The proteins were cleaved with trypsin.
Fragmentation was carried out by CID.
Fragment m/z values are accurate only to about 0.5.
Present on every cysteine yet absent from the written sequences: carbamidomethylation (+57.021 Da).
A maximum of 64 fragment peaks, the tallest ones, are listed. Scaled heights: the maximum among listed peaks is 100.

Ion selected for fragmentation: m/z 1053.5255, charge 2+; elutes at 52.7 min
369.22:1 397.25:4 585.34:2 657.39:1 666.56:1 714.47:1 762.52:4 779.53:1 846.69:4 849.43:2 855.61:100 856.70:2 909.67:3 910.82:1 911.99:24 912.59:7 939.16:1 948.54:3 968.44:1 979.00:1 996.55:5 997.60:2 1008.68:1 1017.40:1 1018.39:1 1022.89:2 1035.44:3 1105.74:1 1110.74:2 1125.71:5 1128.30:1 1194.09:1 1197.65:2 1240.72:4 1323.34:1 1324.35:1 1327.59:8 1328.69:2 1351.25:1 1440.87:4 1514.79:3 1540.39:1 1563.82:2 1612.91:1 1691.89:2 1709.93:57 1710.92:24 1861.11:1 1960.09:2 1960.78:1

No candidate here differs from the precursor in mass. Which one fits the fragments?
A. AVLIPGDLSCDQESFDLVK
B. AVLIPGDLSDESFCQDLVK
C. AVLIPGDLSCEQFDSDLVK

B - AVLIPGDLSDESFCQDLVK. Number of matched b and y ions: 14 for A, 20 for B and 14 for C.

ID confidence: 99%
Identified fragments: 585.34 = y(5)-NH3 | 666.56 = b(7) | 762.52 = y(6) | 846.69 = y(15)-H2O++ | 855.61 = y(15)++ | 909.67 = y(7) | 910.82 = y(7) iso1 | 911.99 = y(16)++ | 996.55 = y(8) | 997.60 = y(8) iso1 | 1110.74 = b(11) | 1125.71 = y(9) | 1197.65 = b(12) | 1240.72 = y(10) | 1327.59 = y(11) | 1328.69 = y(11) iso1 | 1440.87 = y(12) | 1691.89 = y(15)-H2O | 1709.93 = y(15) | 1710.92 = y(15) iso1 | 1960.09 = b(18)